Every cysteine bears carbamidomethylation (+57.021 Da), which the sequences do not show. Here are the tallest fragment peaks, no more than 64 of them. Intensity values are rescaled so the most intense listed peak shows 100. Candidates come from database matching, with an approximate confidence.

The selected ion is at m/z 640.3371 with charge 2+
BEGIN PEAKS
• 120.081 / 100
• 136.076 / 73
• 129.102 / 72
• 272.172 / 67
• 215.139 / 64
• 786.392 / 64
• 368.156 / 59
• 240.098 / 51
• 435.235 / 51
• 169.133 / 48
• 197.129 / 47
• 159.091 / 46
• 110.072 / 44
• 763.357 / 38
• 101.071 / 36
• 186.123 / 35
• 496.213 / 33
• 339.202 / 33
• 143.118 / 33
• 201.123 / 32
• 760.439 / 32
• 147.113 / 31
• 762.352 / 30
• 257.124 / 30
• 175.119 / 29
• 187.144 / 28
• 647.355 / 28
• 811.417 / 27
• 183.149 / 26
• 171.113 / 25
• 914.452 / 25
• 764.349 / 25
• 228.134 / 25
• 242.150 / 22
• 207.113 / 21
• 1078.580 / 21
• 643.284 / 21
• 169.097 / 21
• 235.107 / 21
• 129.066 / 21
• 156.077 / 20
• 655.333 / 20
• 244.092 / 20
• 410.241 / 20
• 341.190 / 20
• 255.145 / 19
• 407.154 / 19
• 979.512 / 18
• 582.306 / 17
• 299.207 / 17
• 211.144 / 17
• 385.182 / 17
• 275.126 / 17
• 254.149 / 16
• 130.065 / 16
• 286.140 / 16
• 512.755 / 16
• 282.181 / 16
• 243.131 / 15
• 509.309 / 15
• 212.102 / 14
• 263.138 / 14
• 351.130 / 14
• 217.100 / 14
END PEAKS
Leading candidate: ENYIIGLGCLK (prob. 0.75)
Precursor neutral mass: 1278.660 Da
Assignments:
y1 147.113
y6 647.355
y7 760.439
b2 244.092
b3 407.154
y1-H2O 129.102
Imm-Y 136.076

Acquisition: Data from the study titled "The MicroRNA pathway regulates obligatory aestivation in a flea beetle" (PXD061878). Taxonomy: Psylliodes chrysocephalus. Conditions of this sample: material: whole body, adult females (pool of 4). The enzyme used for digestion was trypsin. The mass spectrometer used was Q Exactive, with HCD as the fragmentation method.